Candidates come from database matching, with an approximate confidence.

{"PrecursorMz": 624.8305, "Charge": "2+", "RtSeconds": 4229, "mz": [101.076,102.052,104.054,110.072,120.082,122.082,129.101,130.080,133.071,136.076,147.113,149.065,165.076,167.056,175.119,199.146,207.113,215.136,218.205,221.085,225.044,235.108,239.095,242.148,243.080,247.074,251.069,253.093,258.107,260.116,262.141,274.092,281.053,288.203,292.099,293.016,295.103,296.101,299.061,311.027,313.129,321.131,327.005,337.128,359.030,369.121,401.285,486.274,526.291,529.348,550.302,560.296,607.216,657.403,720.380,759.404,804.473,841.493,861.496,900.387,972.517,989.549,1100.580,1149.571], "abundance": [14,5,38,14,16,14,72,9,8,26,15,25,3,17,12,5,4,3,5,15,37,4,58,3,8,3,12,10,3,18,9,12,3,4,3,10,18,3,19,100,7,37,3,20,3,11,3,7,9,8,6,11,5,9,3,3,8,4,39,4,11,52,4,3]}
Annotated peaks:
175.119: y_1
288.203: y_2
401.285: y_3
529.348: y_4
657.403: y_5
804.473: y_6
861.496: y_7
989.549: y_8
972.517: y_8-NH3
1100.580: y_9-NH3
243.080: b_2-NH3
104.054: Imm-M
120.082: Imm-F
Interpretation: MQQGFQQIIR
Probability: 99%
Precursor error: +1.6 ppm
Share of listed intensity explained: 23%
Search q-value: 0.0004
Precursor neutral mass: 1247.646 Da
Order taken from the database: M1-Q2

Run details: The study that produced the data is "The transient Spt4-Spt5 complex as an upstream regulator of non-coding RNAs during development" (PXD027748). The sample was obtained from Paramecium tetraurelia. Sample conditions: material: whole-cell extract; time: beginning of sexual cycle (meiosis); medium: WGP medium, then starved; extract: anti-FLAG immunoprecipitate. Digest: trypsin. Spectrometer: Q Exactive.